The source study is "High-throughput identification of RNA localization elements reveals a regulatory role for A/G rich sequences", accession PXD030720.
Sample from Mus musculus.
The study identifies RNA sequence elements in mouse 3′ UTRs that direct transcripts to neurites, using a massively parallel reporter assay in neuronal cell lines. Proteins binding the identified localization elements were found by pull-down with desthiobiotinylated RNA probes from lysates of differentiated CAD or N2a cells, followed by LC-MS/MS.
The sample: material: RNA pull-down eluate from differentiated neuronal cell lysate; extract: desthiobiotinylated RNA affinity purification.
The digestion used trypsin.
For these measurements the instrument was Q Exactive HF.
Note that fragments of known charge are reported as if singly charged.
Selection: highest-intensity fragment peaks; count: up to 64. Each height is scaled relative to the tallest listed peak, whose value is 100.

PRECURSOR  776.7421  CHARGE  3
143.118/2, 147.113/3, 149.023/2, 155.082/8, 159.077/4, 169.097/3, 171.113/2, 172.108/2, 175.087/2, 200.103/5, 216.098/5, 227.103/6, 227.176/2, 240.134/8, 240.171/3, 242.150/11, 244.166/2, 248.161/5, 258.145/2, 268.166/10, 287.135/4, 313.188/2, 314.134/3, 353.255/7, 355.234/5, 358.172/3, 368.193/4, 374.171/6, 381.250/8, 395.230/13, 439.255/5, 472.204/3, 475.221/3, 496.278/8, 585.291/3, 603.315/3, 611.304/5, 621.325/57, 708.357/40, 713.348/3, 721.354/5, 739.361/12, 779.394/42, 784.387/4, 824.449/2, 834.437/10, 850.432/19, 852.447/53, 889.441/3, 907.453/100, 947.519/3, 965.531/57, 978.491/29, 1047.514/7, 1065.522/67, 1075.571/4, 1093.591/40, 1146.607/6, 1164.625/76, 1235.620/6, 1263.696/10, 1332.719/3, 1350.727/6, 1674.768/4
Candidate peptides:
#1 GPLLDDGALLQAVSAGAASPEFTK, 99%
Precursor error: +1.5 ppm
Cleavages seen: 20 of 23
Order not fixed by the main ion series: G1-P2, G7-A8, P20-E21
Ion assignments: [(907.453, "y9"), (1164.625, "b12"), (1065.522, "y11"), (965.531, "b10"), (621.325, "y5"), (852.447, "b9"), (779.394, "y7"), (708.357, "y6"), (1093.591, "b11"), (978.491, "y10"), (850.432, "y8"), (395.230, "y3"), (739.361, "b8"), (242.150, "LQ internal"), (1263.696, "b13"), (268.166, "b3"), (834.437, "b9-H2O"), (240.134, "AVS-H2O internal"), (155.082, "b2"), (496.278, "b5"), (381.250, "b4"), (1047.514, "y11-H2O"), (353.255, "a4"), (227.103, "PE internal"), (1350.727, "b14"), (374.171, "PEF internal"), (1146.607, "b12-H2O"), (1235.620, "y13"), (439.255, "PLLD internal"), (611.304, "b6"), (200.103, "QA internal"), (721.354, "b8-H2O"), (248.161, "y2"), (355.234, "LLQ internal"), (216.098, "SAG internal"), (1075.571, "b11-H2O"), (159.077, "SA internal"), (287.135, "SAGA internal"), (147.113, "y1"), (889.441, "y9-H2O"), (947.519, "b10-H2O"), (603.315, "y5-H2O"), (475.221, "PEFT internal"), (240.171, "a3"), (314.134, "SPE internal"), (1332.719, "b14-H2O"), (172.108, "QA-CO internal"), (143.118, "AV-CO internal"), (258.145, "AVS internal"), (824.449, "a9"), (171.113, "AV internal"), (313.188, "LQA internal"), (227.176, "LL internal")]